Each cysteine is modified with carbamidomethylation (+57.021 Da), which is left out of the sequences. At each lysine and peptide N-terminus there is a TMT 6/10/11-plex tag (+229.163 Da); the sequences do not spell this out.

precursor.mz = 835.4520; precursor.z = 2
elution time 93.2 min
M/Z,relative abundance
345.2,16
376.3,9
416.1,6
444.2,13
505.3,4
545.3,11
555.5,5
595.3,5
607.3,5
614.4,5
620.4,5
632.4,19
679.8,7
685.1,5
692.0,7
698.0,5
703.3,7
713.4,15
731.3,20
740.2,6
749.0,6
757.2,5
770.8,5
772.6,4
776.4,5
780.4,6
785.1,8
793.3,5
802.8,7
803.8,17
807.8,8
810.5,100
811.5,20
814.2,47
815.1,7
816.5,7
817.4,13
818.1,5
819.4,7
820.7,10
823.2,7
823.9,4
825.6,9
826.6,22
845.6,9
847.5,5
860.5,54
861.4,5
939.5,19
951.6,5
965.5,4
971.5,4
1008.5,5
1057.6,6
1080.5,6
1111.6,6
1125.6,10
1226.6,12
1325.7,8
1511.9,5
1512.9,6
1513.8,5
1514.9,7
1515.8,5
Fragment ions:
* 810.5 = y8
* 939.5 = y9
* 1125.6 = y11
* 1226.6 = y12
* 1325.7 = y13
* 345.2 = b1
* 444.2 = b2
* 545.3 = b3
* 632.4 = b4
* 731.3 = b5
* 860.5 = b6
* 614.4 = b4-H2O
* 703.3 = a5
* 713.4 = b5-H2O or y7
* 826.6 = precursor-H2O 2+
* 811.5 = y8 M+1
* 861.4 = b6 M+1
Rank 1: DVTSVEPPSVSPAR (0.99)
Chemical formula: C69[13C]4H121N18[15N]O25 | Calculated monoisotopic mass: 1668.8886 Da | Error: +0.5 ppm | Intensity explained: 51% | Protein match: Low-density lipoprotein receptor-related protein 12 (LRP12, Q9Y561) | Protein positions: 710-723 | Protein's organism: Homo sapiens | Measured neutral mass: 1668.889 Da | Stretches of unproven order: P7-R14

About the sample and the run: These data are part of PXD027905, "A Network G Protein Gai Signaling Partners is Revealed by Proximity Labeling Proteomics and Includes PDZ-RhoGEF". The sample under study is from Homo sapiens. The protein sample was treated with trypsin for digestion. Instrument: Orbitrap Fusion (fragmentation by CID). Fragments were measured at unit resolution, so match them within 0.5 m/z.